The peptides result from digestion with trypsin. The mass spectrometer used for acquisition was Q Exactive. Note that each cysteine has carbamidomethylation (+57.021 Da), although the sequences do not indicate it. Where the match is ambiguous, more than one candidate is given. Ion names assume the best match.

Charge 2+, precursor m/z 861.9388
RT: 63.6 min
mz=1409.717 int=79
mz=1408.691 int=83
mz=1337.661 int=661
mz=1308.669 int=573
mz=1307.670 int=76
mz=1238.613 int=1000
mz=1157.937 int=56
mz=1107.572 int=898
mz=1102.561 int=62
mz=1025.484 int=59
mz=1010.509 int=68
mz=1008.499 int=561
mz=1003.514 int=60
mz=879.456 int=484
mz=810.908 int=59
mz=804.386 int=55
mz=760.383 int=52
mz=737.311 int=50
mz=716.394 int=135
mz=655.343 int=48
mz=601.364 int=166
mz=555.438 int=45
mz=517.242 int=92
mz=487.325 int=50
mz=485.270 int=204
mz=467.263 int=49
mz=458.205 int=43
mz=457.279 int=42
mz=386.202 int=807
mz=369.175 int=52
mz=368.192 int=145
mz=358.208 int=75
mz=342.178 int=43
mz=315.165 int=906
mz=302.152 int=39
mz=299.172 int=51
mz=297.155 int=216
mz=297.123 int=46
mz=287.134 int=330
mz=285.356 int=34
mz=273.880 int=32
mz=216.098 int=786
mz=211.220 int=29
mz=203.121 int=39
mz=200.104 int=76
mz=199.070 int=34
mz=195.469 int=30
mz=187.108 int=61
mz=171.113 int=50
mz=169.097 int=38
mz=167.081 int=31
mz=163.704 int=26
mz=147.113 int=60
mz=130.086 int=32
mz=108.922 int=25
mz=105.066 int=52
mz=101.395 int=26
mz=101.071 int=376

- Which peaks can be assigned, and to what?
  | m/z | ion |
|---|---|
| 147.11 | y1 +K |
| 487.33 | y5 |
| 601.36 | y6 +N |
| 716.39 | y7 +D |
| 879.46 | y8 +Y |
| 1008.50 | y9 +E |
| 1107.57 | y10 +V |
| 1238.61 | y11 +M |
| 1337.66 | y12 +V |
| 1408.69 | y13 +A |
| 187.11 | b2 +VS |
| 315.17 | b3 +Q |
| 386.20 | b4 +A |
| 485.27 | b5 +V |
| 130.09 | y1-NH3 |
| 760.38 | y14-NH3^2+ |
| 169.10 | b2-H2O |
| 297.16 | b3-H2O |
| 368.19 | b4-H2O |
| 369.18 | b4-NH3 |
| 467.26 | b5-H2O |
| 358.21 | a4 |
| 457.28 | a5 |
| 171.11 | int. AV |
| 200.10 | int. QA |
| 216.10 | int. SQ |
| 287.13 | int. SQA |
| 299.17 | int. QAV |
| 302.15 | int. AVM |
| 342.18 | int. NGGL |
| 101.07 | immonium Q |

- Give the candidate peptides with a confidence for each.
  VSQAVMVEYDNGGLIK (confidence 99%)